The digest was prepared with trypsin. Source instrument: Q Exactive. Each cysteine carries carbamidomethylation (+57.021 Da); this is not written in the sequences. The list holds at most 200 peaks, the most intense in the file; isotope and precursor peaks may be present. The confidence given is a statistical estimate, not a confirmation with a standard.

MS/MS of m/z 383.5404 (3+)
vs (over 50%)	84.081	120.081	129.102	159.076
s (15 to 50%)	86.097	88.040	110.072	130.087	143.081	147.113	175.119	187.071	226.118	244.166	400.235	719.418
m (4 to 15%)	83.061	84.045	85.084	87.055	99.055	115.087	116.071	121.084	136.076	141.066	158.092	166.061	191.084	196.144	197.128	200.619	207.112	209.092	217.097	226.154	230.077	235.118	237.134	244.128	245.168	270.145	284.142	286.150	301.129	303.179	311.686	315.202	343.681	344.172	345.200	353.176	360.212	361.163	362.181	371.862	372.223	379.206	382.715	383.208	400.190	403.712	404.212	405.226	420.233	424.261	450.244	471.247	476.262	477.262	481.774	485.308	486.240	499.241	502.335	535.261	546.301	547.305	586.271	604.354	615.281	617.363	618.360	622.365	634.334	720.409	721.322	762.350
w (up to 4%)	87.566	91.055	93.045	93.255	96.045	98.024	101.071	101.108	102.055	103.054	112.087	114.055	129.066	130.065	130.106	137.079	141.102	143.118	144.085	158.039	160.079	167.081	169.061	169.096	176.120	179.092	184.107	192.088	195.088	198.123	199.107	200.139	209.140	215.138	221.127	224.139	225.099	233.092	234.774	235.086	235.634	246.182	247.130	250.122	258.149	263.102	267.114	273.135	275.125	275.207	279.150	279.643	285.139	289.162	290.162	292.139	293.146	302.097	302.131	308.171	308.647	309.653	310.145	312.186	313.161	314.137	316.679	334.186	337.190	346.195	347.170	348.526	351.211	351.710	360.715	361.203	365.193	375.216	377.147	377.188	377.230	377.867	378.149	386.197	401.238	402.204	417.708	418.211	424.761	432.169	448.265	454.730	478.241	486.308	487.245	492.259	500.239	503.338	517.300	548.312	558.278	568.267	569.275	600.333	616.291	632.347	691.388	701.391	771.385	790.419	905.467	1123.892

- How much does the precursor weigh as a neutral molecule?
  1147.599 Da, calculated as (m/z − 1.00728) × 3.

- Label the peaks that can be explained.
  84.081 Imm-K-NH3 | 85.084 Imm-K-NH3+i | 86.097 Imm-L/I | 88.040 a1 | 101.108 Imm-K | 110.072 Imm-H | 129.102 y1-H2O | 130.087 y1-NH3 | 130.106 y1-H2O+i | 147.113 y1 | 159.076 a2 | 160.079 a2+i | 169.061 b2-H2O | 187.071 b2 | 226.154 y2-H2O | 244.166 y2 | 245.168 y2+i | 292.139 internal PHG | 302.097 b3 | 308.171 internal HGI | 311.686 y6^2 | 312.186 y6^2+i | 315.202 y3 | 345.200 y10^3 | 360.212 y7^2 | 360.715 y7^2+i | 361.163 b7^2 | 377.867 p-NH3^3 | 379.206 internal HGIA | 405.226 internal PHGI | 417.708 b8^2 | 418.211 b8^2+i | 420.233 internal KPHG | 424.261 y8^2 | 424.761 y8^2+i | 476.262 internal PHGIA | 477.262 internal PHGIA+i | 478.241 internal DKPH | 481.774 y9^2 | 485.308 y5 | 486.308 y5+i | 622.365 y6 | 719.418 y7 | 721.322 b7

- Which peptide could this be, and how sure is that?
  DADKPHGIAPK (near certain)